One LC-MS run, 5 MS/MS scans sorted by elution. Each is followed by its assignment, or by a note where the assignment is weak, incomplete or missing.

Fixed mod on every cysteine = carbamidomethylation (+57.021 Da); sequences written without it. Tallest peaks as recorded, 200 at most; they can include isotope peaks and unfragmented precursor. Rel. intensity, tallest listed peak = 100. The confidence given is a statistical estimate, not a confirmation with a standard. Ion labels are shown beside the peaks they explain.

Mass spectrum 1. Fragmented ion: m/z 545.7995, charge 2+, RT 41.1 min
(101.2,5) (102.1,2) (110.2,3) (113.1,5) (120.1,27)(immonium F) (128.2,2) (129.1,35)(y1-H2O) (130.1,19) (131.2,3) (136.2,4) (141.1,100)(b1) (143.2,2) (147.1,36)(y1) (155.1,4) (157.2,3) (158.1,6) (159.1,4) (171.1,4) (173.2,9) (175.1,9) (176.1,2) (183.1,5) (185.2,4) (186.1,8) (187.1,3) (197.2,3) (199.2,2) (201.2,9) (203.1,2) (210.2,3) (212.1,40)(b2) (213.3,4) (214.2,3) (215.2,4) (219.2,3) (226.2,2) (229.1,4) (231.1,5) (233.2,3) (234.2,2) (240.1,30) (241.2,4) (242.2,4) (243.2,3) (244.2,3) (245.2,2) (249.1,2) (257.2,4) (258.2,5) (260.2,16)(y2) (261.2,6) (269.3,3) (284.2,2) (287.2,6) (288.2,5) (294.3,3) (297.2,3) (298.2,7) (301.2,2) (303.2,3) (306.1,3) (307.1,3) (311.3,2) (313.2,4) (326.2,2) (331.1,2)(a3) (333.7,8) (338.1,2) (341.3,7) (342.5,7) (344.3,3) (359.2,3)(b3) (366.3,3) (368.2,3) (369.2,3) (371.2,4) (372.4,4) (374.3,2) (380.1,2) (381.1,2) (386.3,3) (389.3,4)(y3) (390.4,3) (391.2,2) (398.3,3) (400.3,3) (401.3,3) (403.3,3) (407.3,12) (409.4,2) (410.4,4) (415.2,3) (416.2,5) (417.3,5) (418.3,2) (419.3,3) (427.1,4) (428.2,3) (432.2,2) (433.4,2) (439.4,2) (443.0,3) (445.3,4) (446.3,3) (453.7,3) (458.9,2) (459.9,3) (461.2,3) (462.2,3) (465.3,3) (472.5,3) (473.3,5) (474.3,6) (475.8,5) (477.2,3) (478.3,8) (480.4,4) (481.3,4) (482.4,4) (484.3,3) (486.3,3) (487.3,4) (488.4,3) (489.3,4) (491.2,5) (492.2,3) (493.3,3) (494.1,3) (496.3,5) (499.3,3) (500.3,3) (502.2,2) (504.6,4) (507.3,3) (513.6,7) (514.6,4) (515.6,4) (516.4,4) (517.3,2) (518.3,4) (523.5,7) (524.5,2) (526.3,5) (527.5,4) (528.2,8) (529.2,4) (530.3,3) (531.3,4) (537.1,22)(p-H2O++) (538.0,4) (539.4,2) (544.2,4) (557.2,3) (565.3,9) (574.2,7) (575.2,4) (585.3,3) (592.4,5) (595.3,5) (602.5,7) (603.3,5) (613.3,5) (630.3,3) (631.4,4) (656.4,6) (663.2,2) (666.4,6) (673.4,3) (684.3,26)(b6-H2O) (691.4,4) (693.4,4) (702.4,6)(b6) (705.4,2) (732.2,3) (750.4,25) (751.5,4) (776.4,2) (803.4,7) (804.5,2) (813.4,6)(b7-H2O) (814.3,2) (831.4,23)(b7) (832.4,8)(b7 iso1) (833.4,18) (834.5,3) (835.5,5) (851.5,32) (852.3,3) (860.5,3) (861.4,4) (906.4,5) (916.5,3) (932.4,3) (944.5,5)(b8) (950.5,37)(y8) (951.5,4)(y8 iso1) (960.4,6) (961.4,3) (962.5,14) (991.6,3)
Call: [Delta:H(2)C(2)]-NAFFPVELK, probability 0.65; alternatively KEM[Oxidation]VLQAQK, probability 0.05; alternatively something unlisted, probability 0.30
The evidence is split between these peptides.

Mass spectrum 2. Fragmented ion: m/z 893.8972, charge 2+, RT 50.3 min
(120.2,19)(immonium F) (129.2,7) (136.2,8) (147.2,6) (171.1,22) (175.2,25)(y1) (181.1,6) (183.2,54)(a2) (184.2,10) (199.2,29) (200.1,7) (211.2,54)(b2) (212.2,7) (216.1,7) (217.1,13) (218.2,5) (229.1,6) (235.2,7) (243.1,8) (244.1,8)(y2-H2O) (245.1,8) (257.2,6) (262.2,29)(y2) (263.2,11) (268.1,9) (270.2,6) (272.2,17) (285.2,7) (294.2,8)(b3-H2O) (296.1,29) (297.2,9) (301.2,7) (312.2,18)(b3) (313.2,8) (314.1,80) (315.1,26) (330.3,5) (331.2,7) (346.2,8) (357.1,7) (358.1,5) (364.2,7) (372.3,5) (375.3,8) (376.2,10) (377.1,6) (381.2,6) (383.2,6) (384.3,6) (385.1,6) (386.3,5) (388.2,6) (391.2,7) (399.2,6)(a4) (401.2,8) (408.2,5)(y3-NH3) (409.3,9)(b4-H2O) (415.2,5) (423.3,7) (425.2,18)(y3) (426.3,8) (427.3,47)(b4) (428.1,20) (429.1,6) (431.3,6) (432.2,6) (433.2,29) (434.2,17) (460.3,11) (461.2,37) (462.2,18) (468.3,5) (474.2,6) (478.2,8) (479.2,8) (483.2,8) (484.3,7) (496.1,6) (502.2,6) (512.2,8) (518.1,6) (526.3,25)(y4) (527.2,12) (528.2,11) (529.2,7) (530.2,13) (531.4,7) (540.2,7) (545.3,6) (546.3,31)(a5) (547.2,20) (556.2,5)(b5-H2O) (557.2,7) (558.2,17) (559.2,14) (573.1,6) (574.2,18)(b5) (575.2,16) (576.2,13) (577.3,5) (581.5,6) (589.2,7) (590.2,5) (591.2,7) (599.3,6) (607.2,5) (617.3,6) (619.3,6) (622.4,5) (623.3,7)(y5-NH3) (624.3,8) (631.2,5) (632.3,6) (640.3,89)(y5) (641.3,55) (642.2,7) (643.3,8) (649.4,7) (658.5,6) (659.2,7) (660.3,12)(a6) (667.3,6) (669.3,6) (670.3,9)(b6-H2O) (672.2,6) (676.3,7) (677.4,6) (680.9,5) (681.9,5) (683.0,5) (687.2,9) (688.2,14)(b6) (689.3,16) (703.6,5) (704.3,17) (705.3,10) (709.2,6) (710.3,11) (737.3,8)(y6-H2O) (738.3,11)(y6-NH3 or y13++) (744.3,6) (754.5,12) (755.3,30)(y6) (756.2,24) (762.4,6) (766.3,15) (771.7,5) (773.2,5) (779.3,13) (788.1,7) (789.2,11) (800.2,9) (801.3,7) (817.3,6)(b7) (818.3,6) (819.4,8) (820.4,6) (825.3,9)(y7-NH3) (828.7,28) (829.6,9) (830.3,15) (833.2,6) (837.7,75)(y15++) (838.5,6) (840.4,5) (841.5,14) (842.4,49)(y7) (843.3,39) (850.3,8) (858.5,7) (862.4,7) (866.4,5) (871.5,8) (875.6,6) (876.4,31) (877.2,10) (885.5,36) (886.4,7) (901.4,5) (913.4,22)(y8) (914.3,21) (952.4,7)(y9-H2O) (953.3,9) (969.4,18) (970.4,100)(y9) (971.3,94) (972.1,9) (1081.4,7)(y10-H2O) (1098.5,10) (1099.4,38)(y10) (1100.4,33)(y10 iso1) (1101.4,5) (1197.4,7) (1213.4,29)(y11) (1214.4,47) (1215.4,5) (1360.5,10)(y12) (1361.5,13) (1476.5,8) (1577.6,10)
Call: LPTDFNEGASN[Deamidated]NTYSR, probability 0.70; alternatively LPTDFNEGASNN[Deamidated]TYSR, probability 0.30
Same sequence; the site is what is uncertain.

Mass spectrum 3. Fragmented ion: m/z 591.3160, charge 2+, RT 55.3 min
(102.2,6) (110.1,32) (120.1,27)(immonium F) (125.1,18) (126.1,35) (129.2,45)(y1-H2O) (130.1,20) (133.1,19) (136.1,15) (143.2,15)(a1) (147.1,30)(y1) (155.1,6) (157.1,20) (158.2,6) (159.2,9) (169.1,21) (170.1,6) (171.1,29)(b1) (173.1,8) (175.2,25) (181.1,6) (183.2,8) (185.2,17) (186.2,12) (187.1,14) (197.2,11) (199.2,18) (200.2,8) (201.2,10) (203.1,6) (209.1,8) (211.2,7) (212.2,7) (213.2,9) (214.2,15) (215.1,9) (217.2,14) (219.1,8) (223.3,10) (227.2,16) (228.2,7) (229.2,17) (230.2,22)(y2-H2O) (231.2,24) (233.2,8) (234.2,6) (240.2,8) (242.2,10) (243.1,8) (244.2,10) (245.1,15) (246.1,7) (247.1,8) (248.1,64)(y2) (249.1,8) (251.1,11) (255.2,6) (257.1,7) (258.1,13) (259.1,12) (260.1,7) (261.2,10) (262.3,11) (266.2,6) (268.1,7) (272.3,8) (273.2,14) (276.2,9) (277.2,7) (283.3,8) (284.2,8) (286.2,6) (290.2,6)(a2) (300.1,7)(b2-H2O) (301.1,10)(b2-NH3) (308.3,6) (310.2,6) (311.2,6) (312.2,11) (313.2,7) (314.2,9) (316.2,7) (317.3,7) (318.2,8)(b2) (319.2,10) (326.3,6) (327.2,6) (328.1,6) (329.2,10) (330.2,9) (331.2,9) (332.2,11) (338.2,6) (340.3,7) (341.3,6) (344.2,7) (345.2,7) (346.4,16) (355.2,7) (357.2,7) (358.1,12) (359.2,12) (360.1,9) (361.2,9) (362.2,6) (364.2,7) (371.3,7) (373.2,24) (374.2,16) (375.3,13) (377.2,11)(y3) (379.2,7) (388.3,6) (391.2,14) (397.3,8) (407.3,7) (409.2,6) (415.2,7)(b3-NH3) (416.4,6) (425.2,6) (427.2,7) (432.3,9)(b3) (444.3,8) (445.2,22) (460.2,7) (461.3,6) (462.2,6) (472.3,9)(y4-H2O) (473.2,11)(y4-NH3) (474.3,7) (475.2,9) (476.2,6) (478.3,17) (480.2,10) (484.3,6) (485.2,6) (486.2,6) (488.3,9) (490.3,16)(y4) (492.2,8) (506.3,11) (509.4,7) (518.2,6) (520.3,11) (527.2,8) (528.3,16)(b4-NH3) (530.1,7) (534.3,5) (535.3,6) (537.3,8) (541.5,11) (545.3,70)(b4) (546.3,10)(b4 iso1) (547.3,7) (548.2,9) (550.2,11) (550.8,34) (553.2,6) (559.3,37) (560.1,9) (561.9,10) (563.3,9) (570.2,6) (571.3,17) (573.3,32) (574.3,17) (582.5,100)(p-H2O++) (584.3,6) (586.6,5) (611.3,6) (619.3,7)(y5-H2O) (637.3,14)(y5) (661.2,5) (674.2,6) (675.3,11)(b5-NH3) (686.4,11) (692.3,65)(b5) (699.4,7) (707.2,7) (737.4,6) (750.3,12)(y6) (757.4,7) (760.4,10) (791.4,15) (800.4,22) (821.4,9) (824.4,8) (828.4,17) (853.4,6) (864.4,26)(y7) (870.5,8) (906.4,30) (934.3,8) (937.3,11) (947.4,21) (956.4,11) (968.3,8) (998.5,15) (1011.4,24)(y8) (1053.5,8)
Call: [Acetyl]-KFNLM[Oxidation]LETK, probability 0.85; alternatively something unlisted, probability 0.15
Calculated mass: 1180.6162 Da

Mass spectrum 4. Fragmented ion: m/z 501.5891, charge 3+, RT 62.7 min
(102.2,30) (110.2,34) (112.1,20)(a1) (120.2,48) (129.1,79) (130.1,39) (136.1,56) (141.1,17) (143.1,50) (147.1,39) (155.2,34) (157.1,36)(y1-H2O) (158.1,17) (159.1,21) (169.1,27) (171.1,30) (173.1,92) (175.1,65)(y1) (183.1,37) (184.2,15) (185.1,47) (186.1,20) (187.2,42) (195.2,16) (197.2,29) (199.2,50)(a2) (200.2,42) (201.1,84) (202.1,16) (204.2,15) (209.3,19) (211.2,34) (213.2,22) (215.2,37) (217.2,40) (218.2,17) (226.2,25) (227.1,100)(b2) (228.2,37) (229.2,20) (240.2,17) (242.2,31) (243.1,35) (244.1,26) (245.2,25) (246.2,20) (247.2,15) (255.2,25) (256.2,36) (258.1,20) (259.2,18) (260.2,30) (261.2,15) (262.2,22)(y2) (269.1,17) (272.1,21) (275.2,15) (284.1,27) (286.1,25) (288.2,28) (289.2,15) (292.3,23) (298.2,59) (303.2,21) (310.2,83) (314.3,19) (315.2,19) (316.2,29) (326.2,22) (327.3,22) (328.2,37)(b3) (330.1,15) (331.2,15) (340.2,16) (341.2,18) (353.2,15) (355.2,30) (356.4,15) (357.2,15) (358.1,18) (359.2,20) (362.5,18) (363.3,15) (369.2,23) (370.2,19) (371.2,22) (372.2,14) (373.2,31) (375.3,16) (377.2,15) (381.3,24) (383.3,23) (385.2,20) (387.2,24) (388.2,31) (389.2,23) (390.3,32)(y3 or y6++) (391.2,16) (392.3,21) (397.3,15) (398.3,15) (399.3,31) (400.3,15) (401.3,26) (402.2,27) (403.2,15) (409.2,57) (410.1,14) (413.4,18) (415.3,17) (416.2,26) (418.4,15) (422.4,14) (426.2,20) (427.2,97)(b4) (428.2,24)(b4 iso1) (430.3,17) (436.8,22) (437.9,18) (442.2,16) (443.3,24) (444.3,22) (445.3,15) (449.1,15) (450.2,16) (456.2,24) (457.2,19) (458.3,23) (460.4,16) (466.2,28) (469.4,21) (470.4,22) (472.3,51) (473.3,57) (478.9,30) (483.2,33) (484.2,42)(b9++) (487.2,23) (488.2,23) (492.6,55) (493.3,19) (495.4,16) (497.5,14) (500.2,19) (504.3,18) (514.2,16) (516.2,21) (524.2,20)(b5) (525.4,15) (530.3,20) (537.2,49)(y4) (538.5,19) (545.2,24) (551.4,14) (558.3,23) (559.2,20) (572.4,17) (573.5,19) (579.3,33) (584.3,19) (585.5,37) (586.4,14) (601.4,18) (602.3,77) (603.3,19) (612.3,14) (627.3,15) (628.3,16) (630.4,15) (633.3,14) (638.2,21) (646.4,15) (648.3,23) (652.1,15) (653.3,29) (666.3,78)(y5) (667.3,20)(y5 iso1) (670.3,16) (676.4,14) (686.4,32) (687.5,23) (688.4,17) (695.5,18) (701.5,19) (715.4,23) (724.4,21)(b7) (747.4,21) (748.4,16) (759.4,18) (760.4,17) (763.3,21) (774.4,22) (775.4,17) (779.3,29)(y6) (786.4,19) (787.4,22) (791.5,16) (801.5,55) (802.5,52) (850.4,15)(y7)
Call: [Delta:H(2)C(2)]-ISTVPEAIEM[Oxidation]QSR, probability 0.80; alternatively something unlisted, probability 0.20

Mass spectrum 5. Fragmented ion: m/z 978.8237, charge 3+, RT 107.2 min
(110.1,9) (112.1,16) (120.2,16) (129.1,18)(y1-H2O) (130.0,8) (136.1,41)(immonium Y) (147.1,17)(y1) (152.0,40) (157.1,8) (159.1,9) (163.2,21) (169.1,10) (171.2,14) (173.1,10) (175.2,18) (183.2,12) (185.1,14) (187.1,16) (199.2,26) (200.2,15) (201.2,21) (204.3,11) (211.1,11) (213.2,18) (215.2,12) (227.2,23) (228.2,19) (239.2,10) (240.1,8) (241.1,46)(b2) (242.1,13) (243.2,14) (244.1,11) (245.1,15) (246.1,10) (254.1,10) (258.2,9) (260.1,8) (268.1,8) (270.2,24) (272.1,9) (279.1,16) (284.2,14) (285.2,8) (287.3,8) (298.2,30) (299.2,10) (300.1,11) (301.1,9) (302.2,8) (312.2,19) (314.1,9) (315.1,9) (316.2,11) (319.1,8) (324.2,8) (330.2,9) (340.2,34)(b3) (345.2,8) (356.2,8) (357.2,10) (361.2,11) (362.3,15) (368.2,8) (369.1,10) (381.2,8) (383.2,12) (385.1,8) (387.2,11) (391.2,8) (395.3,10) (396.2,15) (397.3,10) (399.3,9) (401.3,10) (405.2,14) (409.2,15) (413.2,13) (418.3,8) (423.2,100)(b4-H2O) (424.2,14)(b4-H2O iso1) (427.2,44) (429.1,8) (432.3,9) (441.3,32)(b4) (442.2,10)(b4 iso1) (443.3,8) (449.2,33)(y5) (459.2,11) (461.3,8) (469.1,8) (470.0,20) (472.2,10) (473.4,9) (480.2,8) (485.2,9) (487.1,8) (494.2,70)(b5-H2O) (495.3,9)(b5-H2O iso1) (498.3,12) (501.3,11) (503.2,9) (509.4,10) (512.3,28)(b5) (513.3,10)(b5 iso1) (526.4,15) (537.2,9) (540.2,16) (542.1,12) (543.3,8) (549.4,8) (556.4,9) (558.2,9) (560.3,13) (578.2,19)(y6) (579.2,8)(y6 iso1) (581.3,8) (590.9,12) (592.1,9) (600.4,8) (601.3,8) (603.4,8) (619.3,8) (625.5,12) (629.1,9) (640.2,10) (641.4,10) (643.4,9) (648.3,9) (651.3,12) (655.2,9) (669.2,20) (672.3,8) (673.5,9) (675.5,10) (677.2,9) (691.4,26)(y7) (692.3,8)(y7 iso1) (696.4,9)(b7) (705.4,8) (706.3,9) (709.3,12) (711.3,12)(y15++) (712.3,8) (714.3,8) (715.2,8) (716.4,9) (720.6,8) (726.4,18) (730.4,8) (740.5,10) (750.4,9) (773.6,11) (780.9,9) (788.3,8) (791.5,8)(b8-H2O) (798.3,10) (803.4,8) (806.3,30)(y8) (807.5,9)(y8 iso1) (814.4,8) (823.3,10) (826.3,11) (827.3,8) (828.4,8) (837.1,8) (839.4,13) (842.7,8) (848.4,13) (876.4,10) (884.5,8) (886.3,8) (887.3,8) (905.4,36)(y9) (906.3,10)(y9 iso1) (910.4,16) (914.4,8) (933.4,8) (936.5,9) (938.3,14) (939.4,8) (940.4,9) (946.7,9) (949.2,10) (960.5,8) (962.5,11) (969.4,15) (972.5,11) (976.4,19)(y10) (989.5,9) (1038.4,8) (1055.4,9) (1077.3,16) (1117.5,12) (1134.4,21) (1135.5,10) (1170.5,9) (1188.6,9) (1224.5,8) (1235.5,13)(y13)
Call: [Delta:H(2)C(2)]-VDVTAPSLEIEGLYDATGTAVDIESGTGK, probability 0.90
Calculated mass: 2933.4393 Da
Protein's organism: Salmonella phage

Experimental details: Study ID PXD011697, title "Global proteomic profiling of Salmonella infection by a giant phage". This sample is of Salmonella phage SPN3US origin. Sample conditions: material: cells; medium: M9CA medium with glucose. Digestion protease: trypsin. Measurements were performed with Orbitrap Fusion Lumos as the instrument. Fragment m/z values are accurate only to about 0.5.